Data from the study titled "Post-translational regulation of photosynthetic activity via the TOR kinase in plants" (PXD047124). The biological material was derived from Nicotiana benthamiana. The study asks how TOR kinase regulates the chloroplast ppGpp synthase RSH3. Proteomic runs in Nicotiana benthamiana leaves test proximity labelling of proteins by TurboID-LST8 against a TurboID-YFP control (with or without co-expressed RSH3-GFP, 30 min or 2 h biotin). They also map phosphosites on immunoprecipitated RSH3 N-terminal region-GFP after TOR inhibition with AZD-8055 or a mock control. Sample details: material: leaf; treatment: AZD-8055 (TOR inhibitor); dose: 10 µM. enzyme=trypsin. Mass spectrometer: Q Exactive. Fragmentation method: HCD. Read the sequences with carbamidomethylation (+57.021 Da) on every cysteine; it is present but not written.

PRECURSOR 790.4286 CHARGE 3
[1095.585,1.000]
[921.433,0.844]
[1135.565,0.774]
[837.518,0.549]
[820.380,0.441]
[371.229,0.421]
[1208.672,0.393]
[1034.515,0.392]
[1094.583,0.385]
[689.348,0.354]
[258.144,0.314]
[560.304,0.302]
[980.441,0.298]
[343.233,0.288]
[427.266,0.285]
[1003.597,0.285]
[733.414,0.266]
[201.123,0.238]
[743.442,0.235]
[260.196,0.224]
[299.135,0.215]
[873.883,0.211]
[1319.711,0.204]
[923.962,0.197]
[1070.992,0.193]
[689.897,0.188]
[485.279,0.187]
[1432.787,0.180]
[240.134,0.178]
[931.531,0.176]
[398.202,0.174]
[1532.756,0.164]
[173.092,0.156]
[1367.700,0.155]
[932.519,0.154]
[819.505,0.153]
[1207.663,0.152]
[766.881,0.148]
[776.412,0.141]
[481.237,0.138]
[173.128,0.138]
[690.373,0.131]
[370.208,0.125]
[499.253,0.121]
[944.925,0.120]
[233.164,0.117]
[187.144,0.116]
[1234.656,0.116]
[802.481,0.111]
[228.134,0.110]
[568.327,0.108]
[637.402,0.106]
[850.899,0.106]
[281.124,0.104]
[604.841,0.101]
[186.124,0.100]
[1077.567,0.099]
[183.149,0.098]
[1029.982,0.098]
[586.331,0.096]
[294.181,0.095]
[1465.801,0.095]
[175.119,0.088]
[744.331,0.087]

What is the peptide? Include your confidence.
IGKQPITVPSNVTLTMEGQDLK
Certainty: 99%

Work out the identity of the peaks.
* 260.196 = y2
* 281.124 = internal PSN-H2O
* 299.135 = internal PSN
* 398.202 = internal VPSN
* 427.266 = b4
* 485.279 = y4-H2O
* 499.253 = internal PSNVT
* 560.304 = y5
* 568.327 = b11++
* 637.402 = b6
* 689.348 = y6
* 766.881 = y14++
* 819.505 = b8-H2O
* 820.380 = y7
* 837.518 = b8
* 921.433 = y8
* 1003.597 = b10-H2O
* 1034.515 = y9
* 1135.565 = y10
* 1532.756 = y14
Looks chimeric with: ISGLIYEETRGVLK, 2+, precursor 789.45. Ions: b2 201.123, b3 258.144, b4 371.229, y7 802.481, y9 1094.583, y10 1207.663